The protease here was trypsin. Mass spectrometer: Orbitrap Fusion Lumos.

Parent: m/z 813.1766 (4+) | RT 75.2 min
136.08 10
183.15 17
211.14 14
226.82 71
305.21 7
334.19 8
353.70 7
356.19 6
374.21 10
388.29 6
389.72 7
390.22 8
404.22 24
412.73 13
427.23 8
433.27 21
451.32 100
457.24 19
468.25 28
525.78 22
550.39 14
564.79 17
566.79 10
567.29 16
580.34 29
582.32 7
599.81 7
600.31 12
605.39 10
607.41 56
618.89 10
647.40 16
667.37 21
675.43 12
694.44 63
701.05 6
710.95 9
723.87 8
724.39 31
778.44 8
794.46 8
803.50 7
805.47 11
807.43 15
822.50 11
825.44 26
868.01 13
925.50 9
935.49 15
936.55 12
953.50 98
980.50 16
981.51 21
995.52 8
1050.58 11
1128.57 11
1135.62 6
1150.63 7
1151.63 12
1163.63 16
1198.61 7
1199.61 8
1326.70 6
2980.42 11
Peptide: (+304.21)-QFSGTQPLYTLDGDGTLTNNQSGVK(+304.21) [99%]
PTMs: a TMTpro tag on the N-terminus and a TMTpro tag on K25
Molecular formula: C129[13C]14H227N33[15N]4O48
Calculated monoisotopic mass: 3248.6810 Da
Error: -1.1 ppm
Explained intensity: 55%
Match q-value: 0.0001
Precursor neutral mass: 3248.677 Da
Order not fixed by the main ion series: P7-L8, T10-L17
What each peak is: 451.32 y1; 550.39 y2; 607.41 y3; 694.44 y4; 822.50 y5; 1050.58 y7; 1151.63 y8; 433.27 b1; 580.34 b2; 667.37 b3; 724.39 b4; 825.44 b5; 953.50 b6; 1163.63 b8; 1326.70 b9; 805.47 y5-NH3; 807.43 b5-H2O; 935.49 b6-H2O; 925.50 a6; 183.15 int. PL-CO; 211.14 int. PL; 374.21 int. PLY; 136.08 imm. Y; 305.21 tag ion